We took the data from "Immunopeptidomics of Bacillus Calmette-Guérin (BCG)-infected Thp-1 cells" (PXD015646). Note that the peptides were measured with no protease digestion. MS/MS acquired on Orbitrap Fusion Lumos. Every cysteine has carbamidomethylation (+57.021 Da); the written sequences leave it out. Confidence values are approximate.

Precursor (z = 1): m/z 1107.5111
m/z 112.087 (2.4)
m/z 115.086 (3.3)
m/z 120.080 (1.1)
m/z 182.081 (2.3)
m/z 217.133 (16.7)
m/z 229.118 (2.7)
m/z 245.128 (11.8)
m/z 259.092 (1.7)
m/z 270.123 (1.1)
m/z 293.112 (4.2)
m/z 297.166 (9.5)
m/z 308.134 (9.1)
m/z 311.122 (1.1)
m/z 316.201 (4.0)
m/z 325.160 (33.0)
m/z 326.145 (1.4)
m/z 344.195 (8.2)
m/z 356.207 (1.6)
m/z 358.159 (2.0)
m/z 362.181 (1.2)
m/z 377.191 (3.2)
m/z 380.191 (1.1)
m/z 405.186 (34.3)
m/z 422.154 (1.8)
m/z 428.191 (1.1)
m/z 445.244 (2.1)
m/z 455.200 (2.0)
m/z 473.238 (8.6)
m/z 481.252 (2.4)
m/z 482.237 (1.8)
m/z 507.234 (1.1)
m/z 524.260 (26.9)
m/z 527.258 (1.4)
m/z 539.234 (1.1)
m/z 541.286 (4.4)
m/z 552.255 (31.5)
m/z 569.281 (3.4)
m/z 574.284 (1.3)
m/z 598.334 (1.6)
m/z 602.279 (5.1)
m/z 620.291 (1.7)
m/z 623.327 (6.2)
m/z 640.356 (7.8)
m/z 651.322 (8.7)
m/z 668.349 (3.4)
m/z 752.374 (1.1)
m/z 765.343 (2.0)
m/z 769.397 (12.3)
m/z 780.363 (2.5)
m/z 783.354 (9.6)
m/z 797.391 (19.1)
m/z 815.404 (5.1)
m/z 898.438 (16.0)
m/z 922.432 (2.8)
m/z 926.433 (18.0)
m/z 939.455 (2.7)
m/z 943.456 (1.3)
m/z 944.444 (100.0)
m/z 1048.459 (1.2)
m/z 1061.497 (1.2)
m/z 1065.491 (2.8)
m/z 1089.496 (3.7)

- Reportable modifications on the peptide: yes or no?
  The answer is yes: cyclisation to pyroglutamate on the N-terminus.

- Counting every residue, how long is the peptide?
  Length: 9 residues.

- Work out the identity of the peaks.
  182.081	y1
311.122	y2
539.234	y4
783.354	y6
939.455	y7
325.160	b3
569.281	b5
668.349	b6
797.391	b7
926.433	b8
293.112	y2-H2O
422.154	y3-H2O
765.343	y6-H2O
922.432	y7-NH3
405.186	b4-NH3
552.255	b5-NH3
651.322	b6-NH3
780.363	b7-NH3
297.166	a3
541.286	a5
640.356	a6
769.397	a7
898.438	a8
1089.496	parent-H2O
344.195	int PFV
358.159	int VEE
473.238	int PFVE
602.279	int PFVEE
112.087	immonium R-NH3
120.080	immonium F

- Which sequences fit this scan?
  (-17.03)-QGRPFVEEY (0.99)